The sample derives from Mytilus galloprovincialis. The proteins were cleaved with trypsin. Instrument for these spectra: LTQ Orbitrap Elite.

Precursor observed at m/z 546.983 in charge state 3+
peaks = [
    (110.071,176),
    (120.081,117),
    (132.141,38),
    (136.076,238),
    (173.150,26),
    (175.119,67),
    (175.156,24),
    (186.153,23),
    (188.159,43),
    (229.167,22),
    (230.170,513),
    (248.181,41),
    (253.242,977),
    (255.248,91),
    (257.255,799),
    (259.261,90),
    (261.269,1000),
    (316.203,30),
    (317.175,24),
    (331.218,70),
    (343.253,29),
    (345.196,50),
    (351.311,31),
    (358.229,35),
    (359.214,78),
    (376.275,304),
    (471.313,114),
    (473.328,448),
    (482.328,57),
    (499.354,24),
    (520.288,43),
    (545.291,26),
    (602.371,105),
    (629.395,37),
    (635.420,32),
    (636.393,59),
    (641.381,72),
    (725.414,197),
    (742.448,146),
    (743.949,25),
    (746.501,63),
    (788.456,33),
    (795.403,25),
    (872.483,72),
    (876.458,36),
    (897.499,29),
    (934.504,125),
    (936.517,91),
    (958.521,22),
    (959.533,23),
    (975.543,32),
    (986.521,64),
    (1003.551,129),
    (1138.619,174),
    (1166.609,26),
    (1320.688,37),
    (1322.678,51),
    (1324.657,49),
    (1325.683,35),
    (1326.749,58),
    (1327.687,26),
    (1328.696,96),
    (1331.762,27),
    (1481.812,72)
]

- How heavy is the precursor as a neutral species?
  1637.927 Da, where the mass equals 3 times (m/z − 1.00728).

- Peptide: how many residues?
  9 residues long.

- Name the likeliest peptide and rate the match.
  1. (tmt)-LRQDFNYPK(tmt) - 99%

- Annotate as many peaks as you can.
  immonium F 120.081, immonium Y 136.076, cleaved tag 230.170, b1 343.253, y1 376.275, y2 473.328, b2-NH3 482.328, b2 499.354, y3 636.393, b4-NH3 725.414, b4 742.448, b5-NH3 872.483, y5 897.499, b6-NH3 986.521, b6 1003.551, a7 1138.619, b7 1166.609

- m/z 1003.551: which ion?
  The ion b6 gives the peak at m/z 1003.551; it corresponds to the first 6 residues (LRQDFN), charge 1+.

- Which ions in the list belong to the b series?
  b1, b2, b4, b6 and b7.

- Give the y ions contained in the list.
  y1, y2, y3 and y5.

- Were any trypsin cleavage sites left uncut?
  1 skipped, after R2.